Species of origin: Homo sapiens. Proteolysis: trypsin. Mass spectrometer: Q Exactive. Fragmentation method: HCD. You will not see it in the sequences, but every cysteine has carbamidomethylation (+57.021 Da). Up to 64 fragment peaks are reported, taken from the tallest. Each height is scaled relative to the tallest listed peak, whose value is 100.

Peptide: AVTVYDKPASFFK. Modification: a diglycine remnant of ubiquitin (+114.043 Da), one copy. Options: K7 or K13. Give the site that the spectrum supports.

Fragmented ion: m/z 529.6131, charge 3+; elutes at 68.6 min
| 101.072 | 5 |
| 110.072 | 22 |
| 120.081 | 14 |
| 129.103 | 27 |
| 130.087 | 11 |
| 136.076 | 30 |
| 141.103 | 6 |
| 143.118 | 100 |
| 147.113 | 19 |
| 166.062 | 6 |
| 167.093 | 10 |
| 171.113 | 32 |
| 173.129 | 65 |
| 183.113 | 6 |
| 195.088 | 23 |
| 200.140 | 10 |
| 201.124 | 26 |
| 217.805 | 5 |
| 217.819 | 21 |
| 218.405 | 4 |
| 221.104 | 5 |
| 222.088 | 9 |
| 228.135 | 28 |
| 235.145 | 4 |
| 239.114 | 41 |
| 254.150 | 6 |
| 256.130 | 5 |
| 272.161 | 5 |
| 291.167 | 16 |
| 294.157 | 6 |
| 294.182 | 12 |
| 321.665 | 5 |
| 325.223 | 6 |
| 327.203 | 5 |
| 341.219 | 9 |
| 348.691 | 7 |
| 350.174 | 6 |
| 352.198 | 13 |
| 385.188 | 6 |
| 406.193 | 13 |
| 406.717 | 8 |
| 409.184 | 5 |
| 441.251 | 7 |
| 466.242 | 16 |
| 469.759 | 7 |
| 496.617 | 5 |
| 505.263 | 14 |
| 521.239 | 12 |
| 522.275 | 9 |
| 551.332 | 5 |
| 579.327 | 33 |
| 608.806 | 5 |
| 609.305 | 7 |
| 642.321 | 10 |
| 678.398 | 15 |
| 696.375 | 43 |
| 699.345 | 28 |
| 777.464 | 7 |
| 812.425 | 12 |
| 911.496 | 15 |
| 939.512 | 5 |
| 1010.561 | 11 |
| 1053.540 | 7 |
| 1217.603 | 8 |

Position of the modification: K7. Written out: AVTVYDK(gg)PASFFK. Ion(s) y1 at 147.113, y2 at 294.182 and y6 at 696.375: match for K7, no match for K13.

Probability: 0.99
Fragment assignments: {"147.113": "y1", "294.182": "y2", "441.251": "y3", "696.375": "y6", "348.691": "y6++", "469.759": "y7++", "1053.540": "y8", "608.806": "y9++", "171.113": "b2", "272.161": "b3", "129.103": "y1-H2O", "130.087": "y1-NH3", "256.130": "y4-NH3++", "254.150": "b3-H2O", "143.118": "a2", "521.239": "int YDK(gg)", "120.081": "Imm-F", "136.076": "Imm-Y", "609.305": "y9++ M+1"}